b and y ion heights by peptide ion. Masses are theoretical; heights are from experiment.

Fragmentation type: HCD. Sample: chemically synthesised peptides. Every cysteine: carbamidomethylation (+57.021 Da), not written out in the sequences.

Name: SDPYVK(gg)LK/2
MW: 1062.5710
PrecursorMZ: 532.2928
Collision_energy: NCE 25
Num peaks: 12
147.1128 1 y1
203.0663 7 b2
260.1969 1 y2
300.1190 1 b3
431.2633 100 y6++
463.1823 1 b4
488.7767 3 y7++
502.3347 5 y3
562.2507 2 b5
601.4032 6 y4
764.4665 5 y5
861.5193 17 y6

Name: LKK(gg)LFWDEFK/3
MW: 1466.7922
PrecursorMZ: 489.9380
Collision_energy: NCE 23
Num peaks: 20
147.1128 6 y1
242.1863 6 b2
294.1812 27 y2
299.2078 16 b4++
362.6687 21 y5++
372.7420 43 b5++
423.2238 8 y3
436.2029 24 y6++
465.7816 23 b6++
492.7449 2 y7++
523.2951 12 b7++
538.2507 53 y4
587.8164 20 b8++
597.4083 22 b4
613.8138 11 y8++
661.3506 5 b9++
724.3301 100 y5
744.4767 23 b5
871.3985 37 y6
984.4825 1 y7

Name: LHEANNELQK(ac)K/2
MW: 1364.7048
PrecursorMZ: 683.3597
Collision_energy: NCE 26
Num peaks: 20
147.1128 7 y1
251.1503 90 b2
317.2183 20 y2
380.1928 34 b3
445.2769 10 y3
451.2299 8 b4
558.3610 10 y4
565.2729 5 b5
610.3069 5 b10++
626.8177 88 y10++
679.3158 3 b6
687.4036 4 y5
801.4465 8 y6
808.3584 8 b7
915.4894 16 y7
921.4424 10 b8
986.5266 40 y8
1049.5011 11 b9
1115.5691 100 y9
1219.6066 7 b10

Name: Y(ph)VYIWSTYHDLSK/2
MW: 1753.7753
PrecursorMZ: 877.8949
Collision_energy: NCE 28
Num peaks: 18
147.1128 5 y1
234.1448 10 y2
343.1053 64 b2
347.2289 3 y3
462.2558 7 y4
506.1687 70 b3
568.7722 12 y9++
599.3148 11 y5
619.2527 20 b4
625.3142 9 y10++
706.8459 17 y11++
762.3781 11 y6
805.3320 10 b5
863.4258 12 y7
950.4578 63 y8
1136.5371 100 y9
1249.6212 31 y10
1412.6844 9 y11

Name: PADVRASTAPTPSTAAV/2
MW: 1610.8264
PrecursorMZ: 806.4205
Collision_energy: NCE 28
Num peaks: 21
169.0972 2 b2
189.1234 12 y2
284.1241 14 b3
383.1925 5 b4
534.2776 13 b11++
539.2936 3 b5
545.2930 51 y6
582.8040 4 b12++
626.3200 17 b13++
676.8439 14 b14++
697.3628 5 b7
712.3624 35 b15++
743.3934 23 y8
747.8810 38 b16++
798.4105 5 b8
814.4305 3 y9
869.4476 62 b9
966.5003 5 b10
1067.5480 100 b11
1251.6328 9 b13
1423.7175 3 b15

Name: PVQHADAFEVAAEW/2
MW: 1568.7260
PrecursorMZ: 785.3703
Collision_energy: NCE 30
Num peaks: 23
197.1284 3 b2
205.0972 42 y1
325.1870 5 b3
334.1397 12 y2
360.1772 3 b7++
405.1768 4 y3
433.7114 7 b8++
462.2459 6 b4
476.2140 3 y4
498.2327 100 b9++
533.2831 9 b5
547.7669 68 b10++
575.2824 1 y5
583.2855 27 b11++
618.8040 3 b12++
648.3100 10 b6
719.3471 15 b7
866.4155 14 b8
995.4581 47 b9
1094.5265 20 b10
1165.5636 17 b11
1236.6007 14 b12
1365.6433 7 b13

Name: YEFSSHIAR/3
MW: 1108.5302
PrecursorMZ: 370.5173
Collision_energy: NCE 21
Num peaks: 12
175.1190 3 y1
246.1561 8 y2
248.6532 9 y4++
292.1692 14 y5++
293.1132 17 b2
335.6852 24 y6++
359.2401 11 y3
409.2194 100 y7++
473.7407 28 y8++
496.2990 5 y4
583.3311 7 y5
670.3631 9 y6

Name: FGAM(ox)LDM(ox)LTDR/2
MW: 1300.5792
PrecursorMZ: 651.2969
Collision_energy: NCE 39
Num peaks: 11
175.1190 68 y1
205.0972 100 b2
276.1343 59 b3
290.1459 14 y2
391.1936 25 y3
423.1697 9 b4
440.2157 5 y7++
504.2776 20 y4
651.3130 25 y5
766.3400 35 y6
879.4241 19 y7

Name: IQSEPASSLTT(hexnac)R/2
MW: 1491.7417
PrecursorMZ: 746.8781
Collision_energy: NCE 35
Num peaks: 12
175.1190 7 y1
242.1499 44 b2
329.1819 12 b3
458.2245 3 b4
580.2937 6 y3
693.3777 3 y4
780.4098 6 y5
867.4418 7 y6
938.4789 5 y7
1035.5317 100 y8
1164.5742 8 y9
1251.6063 58 y10

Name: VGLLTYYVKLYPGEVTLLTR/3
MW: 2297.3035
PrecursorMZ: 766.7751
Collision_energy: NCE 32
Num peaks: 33
157.0972 6 b2
175.1190 4 y1
270.1812 33 b3
276.1666 4 y2
383.2653 3 b4
389.2507 6 y3
484.3130 3 b5
493.2875 26 y9++
502.3347 7 y4
574.8192 4 y10++
603.3824 20 y5
647.3763 2 b6
695.4086 12 y12++
702.4509 12 y6
744.9429 4 y13++
810.4396 3 b7
826.4745 5 y14++
831.4935 7 y7
888.5149 19 y8
908.0062 7 y15++
909.5081 5 b8
958.5300 14 y16++
985.5677 100 y9
1015.0721 6 y17++
1037.6030 2 b9
1071.6141 2 y18++
1100.1249 5 y19++
1148.6310 33 y10
1150.6870 12 b10
1261.7151 21 y11
1313.7504 3 b11
1389.8101 9 y12
1488.8784 2 y13

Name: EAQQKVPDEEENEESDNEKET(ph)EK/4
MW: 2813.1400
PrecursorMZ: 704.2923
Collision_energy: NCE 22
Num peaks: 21
201.0870 6 b2
342.6874 5 b6++
554.2122 5 y13+++
577.7698 5 b10++
580.2294 7 y9++
585.2991 5 b5
597.2264 4 y14+++
644.7507 15 y10++
684.3675 17 b6
709.2720 10 y11++
710.9339 100 y17+++
743.9567 10 y18+++
766.2934 39 y12++
786.6550 28 y19+++
829.3412 21 y20+++
830.8147 29 y13++
872.0274 16 y21+++
895.3360 14 y14++
959.8573 6 y15++
1017.3708 11 y16++
1065.8972 30 y17++

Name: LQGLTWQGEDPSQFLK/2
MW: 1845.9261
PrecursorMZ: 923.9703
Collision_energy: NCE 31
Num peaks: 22
147.1128 8 y1
242.1499 38 b2
260.1969 8 y2
299.1714 63 b3
407.2653 14 y3
412.2554 7 b4
513.3031 4 b5
535.3239 5 y4
574.7828 1 y10++
622.3559 4 y5
667.8224 1 y11++
699.3824 4 b6
719.4086 100 y6
827.4410 3 b7
834.4356 14 y7
963.4782 5 y8
1020.4996 48 y9
1128.5320 2 b10
1148.5582 13 y10
1334.6376 17 y11
1435.6852 14 y12
1605.7908 5 y14

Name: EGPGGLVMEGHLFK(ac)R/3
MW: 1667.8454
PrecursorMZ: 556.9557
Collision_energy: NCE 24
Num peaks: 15
371.7216 4 y5++
400.2323 11 y6++
464.7536 9 y7++
492.2929 4 y3
530.2739 57 y8++
579.8080 100 y9++
605.3770 6 y4
636.3501 52 y10++
664.8608 80 y11++
693.3715 50 y12++
741.8979 22 y13++
770.4086 6 y14++
799.4573 6 y6
928.4999 4 y7
1059.5404 4 y8

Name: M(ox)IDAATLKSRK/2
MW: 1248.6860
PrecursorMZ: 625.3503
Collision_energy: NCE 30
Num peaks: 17
147.1128 12 y1
261.1267 37 b2
376.1537 40 b3
390.2459 21 y3
437.7771 18 y8++
447.1908 16 b4
495.2906 22 y9++
518.2279 7 b5
518.3409 17 y4
551.8326 11 y10++
552.2975 10 b10++
631.4250 17 y5
732.4727 33 y6
803.5098 30 y7
874.5469 39 y8
989.5738 100 y9
1102.6578 6 y10